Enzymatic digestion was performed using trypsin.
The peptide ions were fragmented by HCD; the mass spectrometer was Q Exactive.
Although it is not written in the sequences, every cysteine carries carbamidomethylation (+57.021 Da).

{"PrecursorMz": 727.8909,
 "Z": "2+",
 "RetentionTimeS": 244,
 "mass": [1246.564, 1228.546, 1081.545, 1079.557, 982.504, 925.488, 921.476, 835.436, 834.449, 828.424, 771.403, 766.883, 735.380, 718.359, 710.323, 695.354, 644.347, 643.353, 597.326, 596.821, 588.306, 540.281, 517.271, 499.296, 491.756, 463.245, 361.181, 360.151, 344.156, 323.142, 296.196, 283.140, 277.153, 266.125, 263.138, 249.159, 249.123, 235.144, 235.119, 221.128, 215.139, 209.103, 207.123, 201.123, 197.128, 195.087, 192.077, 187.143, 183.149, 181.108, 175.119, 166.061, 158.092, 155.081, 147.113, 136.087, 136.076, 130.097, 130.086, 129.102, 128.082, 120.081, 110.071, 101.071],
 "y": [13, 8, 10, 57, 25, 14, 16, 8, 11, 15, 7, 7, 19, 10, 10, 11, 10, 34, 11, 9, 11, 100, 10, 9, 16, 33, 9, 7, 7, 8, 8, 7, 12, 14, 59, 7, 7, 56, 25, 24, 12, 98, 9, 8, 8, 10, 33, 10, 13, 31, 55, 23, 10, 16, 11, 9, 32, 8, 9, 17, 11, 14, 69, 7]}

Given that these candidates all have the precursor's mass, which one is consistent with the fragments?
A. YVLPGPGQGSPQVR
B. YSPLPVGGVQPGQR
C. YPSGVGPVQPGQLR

Choice A (YVLPGPGQGSPQVR).

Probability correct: 0.99
Peak labels: 101.07 [imm(Q)]; 136.08 [imm(Y)]; 155.08 [int PG]; 158.09 [y1-NH3]; 175.12 [y1]; 235.14 [a2]; 263.14 [b2]; 283.14 [int PGQ]; 463.25 [y9++]; 491.76 [y10++]; 499.30 [y4]; 540.28 [y11++]; 588.31 [y12-NH3++]; 596.82 [y12++]; 597.33 [y12++ isotope]; 643.35 [y6]; 771.40 [y7]; 828.42 [y8]; 925.49 [y9]; 982.50 [y10]; 1079.56 [y11]